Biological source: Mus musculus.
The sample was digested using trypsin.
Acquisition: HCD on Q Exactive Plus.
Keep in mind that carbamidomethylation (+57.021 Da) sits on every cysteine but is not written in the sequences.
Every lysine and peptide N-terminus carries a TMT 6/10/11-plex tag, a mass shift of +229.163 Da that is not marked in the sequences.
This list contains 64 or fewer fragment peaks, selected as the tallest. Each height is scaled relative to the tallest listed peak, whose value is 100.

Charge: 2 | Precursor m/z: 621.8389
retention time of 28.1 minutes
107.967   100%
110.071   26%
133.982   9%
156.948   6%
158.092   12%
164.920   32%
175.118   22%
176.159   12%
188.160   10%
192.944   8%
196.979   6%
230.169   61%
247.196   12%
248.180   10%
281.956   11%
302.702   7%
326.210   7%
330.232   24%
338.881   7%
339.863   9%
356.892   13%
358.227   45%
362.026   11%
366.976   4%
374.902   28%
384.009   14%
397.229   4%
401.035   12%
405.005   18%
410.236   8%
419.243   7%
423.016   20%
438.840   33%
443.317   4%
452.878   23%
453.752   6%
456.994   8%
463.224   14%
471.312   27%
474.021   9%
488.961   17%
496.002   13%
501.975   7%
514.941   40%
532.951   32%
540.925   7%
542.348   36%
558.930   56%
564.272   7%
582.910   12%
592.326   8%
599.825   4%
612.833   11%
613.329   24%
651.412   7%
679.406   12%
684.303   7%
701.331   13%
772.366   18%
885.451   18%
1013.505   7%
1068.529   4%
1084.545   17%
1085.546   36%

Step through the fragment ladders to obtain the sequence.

Neutral mass 1241.663 Da (precursor m/z 621.8389, 2+).

For the y series, read from the C-terminus and start from water plus a proton (19.018):
y1 175.118: +156.100 = R
y 463.224: +288.106 = maybe C(+57.02) + Q; order not shown
y 564.272: +101.048 = T
y 701.331: +137.059 = H
y 772.366: +71.035 = A
y 885.451: +113.085 = L/I
Difference between MH+ and the last y ion: 357.22 = Q with the terminal +229.16

b ladder (N-terminus first), start = proton (1.007):
b1 358.227: +357.220 = Q with the terminal +229.16
b2 471.312: +113.085 = L/I
b3 542.348: +71.036 = A
b4 679.406: +137.058 = H

These steps get as far as QLAHT[gap 288.106]R, leaving the gaps open. Read L as L or I.

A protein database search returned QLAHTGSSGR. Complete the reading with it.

GSSG weighs 288.107, for the gap of 288.106.
Whole peptide: calculated 1241.668 Da, measured 1241.663.

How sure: very strong, 99%
Fragment annotation: y1 175.118 | y5 463.224 | y6 564.272 | y7 701.331 | y8 772.366 | y9 885.451 | b1 358.227 | b2 471.312 | b3 542.348 | b4 679.406 | b6^2 419.243 | y1-17 158.092 | y7-17 684.303 | b6-18^2 410.236 | b7-18^2 453.752 | a1 330.232 | a2 443.317 | a4 651.412 | precursor-18^2 612.833 | precursor-17^2 613.329 | imm H 110.071 | whole tag 230.169